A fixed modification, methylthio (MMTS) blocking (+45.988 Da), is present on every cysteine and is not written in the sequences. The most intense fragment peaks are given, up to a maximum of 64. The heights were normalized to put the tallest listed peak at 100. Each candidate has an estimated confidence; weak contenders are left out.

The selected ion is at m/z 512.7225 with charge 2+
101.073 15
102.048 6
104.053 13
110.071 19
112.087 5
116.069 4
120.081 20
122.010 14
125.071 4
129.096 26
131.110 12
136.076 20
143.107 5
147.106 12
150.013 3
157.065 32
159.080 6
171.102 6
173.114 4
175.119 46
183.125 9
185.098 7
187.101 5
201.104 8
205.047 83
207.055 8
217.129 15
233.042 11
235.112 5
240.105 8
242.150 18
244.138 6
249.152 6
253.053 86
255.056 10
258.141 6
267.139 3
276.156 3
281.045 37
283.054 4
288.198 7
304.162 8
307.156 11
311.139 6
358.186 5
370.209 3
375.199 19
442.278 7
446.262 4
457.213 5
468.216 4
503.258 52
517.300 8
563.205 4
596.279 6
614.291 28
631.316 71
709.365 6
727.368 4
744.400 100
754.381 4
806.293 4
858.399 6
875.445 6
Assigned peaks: 175.12 [y1]; 304.16 [y2]; 375.20 [y3]; 503.26 [y4]; 631.32 [y5]; 744.40 [y6]; 875.45 [y7]; 281.05 [b2]; 614.29 [y5-NH3]; 307.16 [y5-H2O++]; 727.37 [y6-NH3]; 122.01 [a1]; 253.05 [a2]; 242.15 [int LQ]; 370.21 [int LQQ]; 104.05 [immonium M]; 112.09 [immonium R-NH3]
Best match: CMLQQAER
Conf.: 0.99
Runners-up: -
PTMs: only the fixed ones; Calculated mass: 1023.4300 Da; Mass error: +0.4 ppm; Bond coverage: 7 of 7; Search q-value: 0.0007; Protein: Lymphocyte cytosolic protein 1 (LCP1, A0A8V0XLM7); Protein positions: 372-379; Taxon: Gallus gallus; Precursor neutral mass: 1023.430 Da; Residues the ladder does not order: none

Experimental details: The specimen is from Gallus gallus. The study asks how chicken astrovirus infection, linked to white chick syndrome, changes the spleen proteome. Twenty-one-day-old specific-pathogen-free White Leghorn chickens were orally infected with the virus or given PBS, and spleens taken 4 days later were compared by label-free quantitative proteomics and integrated with earlier RNA-seq data. Sample conditions: strain: specific-pathogen-free White Leghorn; material: spleen; time: 4 days post-infection. Peptides were produced with trypsin as the protease. The mass spectrometer was Q Exactive.